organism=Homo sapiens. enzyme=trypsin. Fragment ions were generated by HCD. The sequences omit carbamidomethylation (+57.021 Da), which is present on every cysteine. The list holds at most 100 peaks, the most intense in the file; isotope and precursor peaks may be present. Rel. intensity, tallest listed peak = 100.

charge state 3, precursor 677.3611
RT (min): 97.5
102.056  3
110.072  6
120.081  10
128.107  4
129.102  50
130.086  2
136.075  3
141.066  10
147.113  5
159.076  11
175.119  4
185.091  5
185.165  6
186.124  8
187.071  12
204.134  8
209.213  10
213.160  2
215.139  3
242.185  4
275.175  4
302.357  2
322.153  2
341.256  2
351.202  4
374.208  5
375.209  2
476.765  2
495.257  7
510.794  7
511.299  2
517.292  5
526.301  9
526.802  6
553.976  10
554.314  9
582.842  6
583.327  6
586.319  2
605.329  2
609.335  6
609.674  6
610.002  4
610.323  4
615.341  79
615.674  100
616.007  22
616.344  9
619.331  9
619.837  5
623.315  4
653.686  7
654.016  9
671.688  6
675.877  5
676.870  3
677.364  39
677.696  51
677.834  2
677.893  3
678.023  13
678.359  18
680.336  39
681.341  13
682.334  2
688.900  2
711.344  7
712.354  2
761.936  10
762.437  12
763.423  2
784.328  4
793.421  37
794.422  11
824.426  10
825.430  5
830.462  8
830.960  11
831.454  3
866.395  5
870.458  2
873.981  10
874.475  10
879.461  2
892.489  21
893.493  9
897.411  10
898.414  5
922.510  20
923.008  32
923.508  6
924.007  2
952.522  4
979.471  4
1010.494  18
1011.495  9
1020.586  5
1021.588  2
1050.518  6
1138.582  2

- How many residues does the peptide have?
  19 residues long.

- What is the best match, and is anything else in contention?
  ADPSHFELLKVLGQGSFGK
Confidence: very high
Alternative assignments: nothing close

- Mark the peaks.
  615.674 y17+++ isotope | 615.341 y17+++ | 677.696 precursor+++ isotope | 129.102 y1-H2O | 677.364 precursor+++ | 680.336 y7 | 793.421 y8 | 923.008 y17++ isotope | 616.007 y17+++ 2nd isotope | 892.489 y9 | 922.510 y17++ | 1010.494 b9 | 681.341 y7 isotope | 187.071 b2 | 762.437 y14++ isotope | 159.076 a2 | 794.422 y8 isotope | 830.960 y15++ isotope | 873.981 y16++ | 761.936 y14++ | 897.411 b8 | 120.081 Imm-F | 874.475 y16++ isotope | 616.344 y17+++ 3rd isotope | 1011.495 b9 isotope | 654.016 y18+++ isotope | 619.331 b11++ | 893.493 y9 isotope | 186.124 y2-H2O | 204.134 y2 | 830.462 y15++ | 653.686 y18+++ | 711.344 internal-PSHFEL | 510.794 y10++ | 495.257 y5 | 110.072 Imm-H | 671.688 precursor-NH3+++ | 923.508 y17++ 2nd isotope | 1020.586 y10 | 619.837 b11++ isotope | 147.113 y1 | 898.414 b8 isotope | 351.202 y3 | 784.328 b7 | 623.315 y6 | 610.323 b11-H2O++ | 102.056 Imm-E | 130.086 y1-NH3 | 341.256 internal-LKV | 924.007 y17++ 3rd isotope | 511.299 y10++ isotope | 1021.588 y10 isotope | 1138.582 b10 | 322.153 internal-PSH | 712.354 internal-PSHFEL isotope